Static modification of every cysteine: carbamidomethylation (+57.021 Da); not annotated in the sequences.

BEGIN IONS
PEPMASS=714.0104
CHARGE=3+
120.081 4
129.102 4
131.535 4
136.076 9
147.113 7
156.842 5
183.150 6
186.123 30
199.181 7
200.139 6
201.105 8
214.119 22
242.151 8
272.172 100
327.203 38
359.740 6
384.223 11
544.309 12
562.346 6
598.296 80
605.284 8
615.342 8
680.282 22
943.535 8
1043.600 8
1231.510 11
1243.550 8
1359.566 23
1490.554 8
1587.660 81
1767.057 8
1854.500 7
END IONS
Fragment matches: 129.102 y1-H2O+, 147.113 y1+, 186.123 a2+, 214.119 b2+, 327.203 b3+, 605.284 y5+, 680.282 y13++, 1231.510 y11+, 1359.566 y13+, 1587.660 y15+
Match: NVLLLPMGAGDDMAHSQNEK (probable, 90%)
Formula: C89H146N26O31S2; Mass error: +0.2 ppm; Explained intensity: 43%; Bonds covered: 7 of 19; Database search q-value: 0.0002; Observed mass: 2139.009 Da

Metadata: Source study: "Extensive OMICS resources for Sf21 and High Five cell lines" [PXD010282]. Species in the dataset: Spodoptera frugiperda and Trichoplusia ni. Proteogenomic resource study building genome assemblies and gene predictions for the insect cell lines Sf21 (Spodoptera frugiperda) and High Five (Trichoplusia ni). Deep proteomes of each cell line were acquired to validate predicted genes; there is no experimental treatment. The proteins underwent trypsin digestion. The peak lists were processed by MaxQuant, which moves fragments of known charge to their 1+ m/z.